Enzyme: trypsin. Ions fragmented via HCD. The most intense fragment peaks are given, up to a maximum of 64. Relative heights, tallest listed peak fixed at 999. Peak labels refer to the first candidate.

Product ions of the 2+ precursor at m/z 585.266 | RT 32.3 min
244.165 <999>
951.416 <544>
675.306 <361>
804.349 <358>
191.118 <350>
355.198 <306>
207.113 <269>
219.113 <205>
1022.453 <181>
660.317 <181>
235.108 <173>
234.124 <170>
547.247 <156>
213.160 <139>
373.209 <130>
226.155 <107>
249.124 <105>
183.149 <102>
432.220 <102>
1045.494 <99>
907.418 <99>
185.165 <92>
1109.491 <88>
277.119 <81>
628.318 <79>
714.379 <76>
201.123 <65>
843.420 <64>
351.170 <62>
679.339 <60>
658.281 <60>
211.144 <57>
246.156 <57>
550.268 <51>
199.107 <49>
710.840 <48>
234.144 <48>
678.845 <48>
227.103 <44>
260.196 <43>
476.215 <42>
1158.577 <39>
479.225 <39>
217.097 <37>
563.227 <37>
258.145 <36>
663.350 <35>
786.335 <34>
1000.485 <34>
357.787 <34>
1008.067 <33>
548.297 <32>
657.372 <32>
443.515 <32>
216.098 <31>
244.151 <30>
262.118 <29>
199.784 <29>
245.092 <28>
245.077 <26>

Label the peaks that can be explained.
y3 +QER	432.22
y4 +D	547.25
y5 +Q	675.31
y6 +E	804.35
y7 +F	951.42
y7++	476.22
y8 +A	1022.45
b2 +FA	219.11
y5-NH3	658.28
y6-H2O	786.34
a2	191.12

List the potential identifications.
FAFEQDQER
Match confidence: firm
Further peaks fit a co-eluting peptide: NFEDLAQGM[Oxidation]K, 2+, precursor 584.77. Ions: b2 262.12, y3 351.17, y4 479.23, y5 550.27, y6 663.35, y8 907.42